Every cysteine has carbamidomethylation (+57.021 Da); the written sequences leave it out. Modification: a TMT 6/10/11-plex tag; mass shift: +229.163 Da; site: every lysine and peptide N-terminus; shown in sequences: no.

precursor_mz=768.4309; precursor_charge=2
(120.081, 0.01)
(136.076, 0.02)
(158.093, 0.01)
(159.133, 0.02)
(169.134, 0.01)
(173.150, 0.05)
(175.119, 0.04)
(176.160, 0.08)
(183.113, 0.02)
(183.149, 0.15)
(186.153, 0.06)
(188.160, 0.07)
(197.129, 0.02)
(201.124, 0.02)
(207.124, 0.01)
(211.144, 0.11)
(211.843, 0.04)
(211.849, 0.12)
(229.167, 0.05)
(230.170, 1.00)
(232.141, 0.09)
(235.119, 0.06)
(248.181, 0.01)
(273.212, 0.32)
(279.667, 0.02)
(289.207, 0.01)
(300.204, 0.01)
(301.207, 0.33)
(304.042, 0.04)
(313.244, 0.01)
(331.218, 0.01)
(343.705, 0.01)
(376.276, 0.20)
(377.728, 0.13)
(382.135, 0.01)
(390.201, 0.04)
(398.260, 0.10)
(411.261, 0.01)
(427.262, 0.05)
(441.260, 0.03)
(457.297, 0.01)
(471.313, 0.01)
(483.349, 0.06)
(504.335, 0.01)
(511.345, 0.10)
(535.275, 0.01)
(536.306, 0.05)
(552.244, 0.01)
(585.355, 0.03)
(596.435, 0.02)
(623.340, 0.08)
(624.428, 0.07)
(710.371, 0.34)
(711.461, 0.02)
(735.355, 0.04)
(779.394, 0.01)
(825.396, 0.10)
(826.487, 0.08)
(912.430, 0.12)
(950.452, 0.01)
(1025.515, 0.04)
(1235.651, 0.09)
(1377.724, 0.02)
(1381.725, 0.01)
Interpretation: APILSDSSCK - very high, 99%
Modified residues: only the fixed ones | Molecular formula: C60[13C]8H116N14[15N]2O21S | Monoisotopic mass: 1534.8431 Da | Matched intensity: 72% | Bond coverage: 9 of 9 | Taxon: Bos taurus | Observed mass: 1534.847 Da | Residues the ladder does not order: none
Fragment assignments: 230.170 (intact tag), 710.371 (y4), 301.207 (b1), 273.212 (a1), 376.276 (y1), 183.149 (int(PI-CO)), 912.430 (y6), 211.144 (int(PI)), 511.345 (b3), 825.396 (y5), 398.260 (b2), 1235.651 (y9), 826.487 (b6), 623.340 (y3), 624.428 (b4), 483.349 (a3), 536.306 (y2), 1025.515 (y7), 201.124 (int(LS)), 596.435 (a4), 711.461 (b5), 183.113 (int(LS-H2O)), 411.261 (int(PILS))

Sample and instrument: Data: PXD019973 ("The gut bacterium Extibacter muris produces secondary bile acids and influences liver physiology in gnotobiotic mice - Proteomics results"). Sample from Mus musculus. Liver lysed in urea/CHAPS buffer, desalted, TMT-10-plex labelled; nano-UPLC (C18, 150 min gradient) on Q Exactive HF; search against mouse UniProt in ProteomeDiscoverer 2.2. The protein sample was treated with trypsin for digestion. Spectra were acquired on Q Exactive HF.